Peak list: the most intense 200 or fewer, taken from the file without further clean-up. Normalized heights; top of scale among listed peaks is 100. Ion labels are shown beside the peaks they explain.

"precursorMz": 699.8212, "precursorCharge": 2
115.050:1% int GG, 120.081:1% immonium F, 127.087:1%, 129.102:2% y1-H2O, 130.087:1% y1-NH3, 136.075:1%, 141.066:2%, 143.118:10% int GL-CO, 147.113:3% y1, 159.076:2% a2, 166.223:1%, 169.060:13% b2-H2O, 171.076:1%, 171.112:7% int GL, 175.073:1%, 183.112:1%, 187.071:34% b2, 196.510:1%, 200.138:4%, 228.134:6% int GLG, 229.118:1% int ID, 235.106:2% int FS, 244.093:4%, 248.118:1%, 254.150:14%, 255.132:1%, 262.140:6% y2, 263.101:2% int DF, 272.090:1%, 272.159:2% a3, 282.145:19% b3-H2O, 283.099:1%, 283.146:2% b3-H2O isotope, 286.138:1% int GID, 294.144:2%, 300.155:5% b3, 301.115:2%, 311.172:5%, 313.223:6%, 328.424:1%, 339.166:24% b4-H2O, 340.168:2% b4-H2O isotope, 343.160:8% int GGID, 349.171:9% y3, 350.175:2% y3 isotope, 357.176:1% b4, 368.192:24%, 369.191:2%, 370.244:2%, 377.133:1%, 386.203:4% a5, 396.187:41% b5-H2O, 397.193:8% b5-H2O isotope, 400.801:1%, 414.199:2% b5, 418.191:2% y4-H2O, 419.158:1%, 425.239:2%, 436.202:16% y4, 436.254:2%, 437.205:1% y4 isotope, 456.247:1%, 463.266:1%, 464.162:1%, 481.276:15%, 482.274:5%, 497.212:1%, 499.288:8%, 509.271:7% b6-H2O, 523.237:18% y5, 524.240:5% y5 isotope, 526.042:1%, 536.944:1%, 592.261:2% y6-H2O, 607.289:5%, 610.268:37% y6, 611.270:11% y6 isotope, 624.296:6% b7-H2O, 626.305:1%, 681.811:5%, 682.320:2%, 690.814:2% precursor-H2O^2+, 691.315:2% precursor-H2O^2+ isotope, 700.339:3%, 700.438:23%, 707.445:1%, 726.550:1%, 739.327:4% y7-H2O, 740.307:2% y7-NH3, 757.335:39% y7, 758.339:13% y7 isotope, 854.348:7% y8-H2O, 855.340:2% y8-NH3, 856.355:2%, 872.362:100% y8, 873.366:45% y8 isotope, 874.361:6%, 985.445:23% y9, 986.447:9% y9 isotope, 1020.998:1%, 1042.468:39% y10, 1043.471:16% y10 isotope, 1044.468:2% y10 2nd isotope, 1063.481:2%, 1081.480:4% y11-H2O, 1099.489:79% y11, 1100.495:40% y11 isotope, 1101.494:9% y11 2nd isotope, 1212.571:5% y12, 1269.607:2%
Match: EGLGGIDFSSSSDK
Confidence: very high
Alternatives: n/a
Modifications: none; Calculated monoisotopic mass: 1397.6311 Da; Mass error: -2.3 ppm; Explained intensity: 81%; Bond coverage: 12 of 13; Protein match: Nucleoporin p58/p45 (NUP58, Q9BVL2); Protein's organism: Homo sapiens; Measured neutral mass: 1397.628 Da; Residues the ladder does not order: E1-G2

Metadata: The sample was prepared from Homo sapiens. Fragmentation used: HCD.